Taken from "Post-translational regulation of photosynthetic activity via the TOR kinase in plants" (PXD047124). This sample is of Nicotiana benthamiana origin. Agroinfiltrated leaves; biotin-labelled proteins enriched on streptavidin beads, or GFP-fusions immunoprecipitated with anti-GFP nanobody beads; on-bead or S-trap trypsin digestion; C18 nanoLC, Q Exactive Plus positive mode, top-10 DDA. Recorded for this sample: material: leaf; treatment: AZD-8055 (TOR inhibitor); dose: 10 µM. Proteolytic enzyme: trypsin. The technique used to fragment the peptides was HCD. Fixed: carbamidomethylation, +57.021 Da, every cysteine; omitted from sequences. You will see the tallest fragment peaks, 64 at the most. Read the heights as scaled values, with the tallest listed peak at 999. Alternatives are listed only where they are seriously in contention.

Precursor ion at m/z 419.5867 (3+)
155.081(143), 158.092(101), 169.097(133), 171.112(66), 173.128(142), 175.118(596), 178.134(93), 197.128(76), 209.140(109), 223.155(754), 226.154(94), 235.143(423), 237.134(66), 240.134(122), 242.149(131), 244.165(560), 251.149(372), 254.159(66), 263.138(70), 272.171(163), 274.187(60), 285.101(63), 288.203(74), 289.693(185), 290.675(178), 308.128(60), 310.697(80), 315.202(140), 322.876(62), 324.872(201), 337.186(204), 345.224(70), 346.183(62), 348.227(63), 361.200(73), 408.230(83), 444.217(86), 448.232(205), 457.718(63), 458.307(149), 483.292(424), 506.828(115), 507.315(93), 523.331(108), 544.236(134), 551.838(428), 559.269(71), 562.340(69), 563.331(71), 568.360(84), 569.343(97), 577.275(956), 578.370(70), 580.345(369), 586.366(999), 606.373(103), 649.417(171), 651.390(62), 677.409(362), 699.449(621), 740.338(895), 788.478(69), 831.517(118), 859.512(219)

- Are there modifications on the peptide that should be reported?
  Modifications to report: none.

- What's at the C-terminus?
  Lysine, symbol K.

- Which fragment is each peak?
  244.165: y2
315.202: y3
483.292: y5
242.149: y5²⁺
580.345: y6
290.675: y6²⁺
551.838: y11²⁺
155.081: b2
408.230: b4
254.159: b5²⁺
606.373: b6
677.409: b7
226.154: y2-H2O
649.417: a7
240.134: PAA internal
337.186: APPA internal
523.331: PRVVA internal

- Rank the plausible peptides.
  GPPRVVAPPAAPK
ID confidence: confident

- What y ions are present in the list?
  y2, y3, y5, y6 and y11.

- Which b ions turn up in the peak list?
  b2, b4, b5, b6 and b7.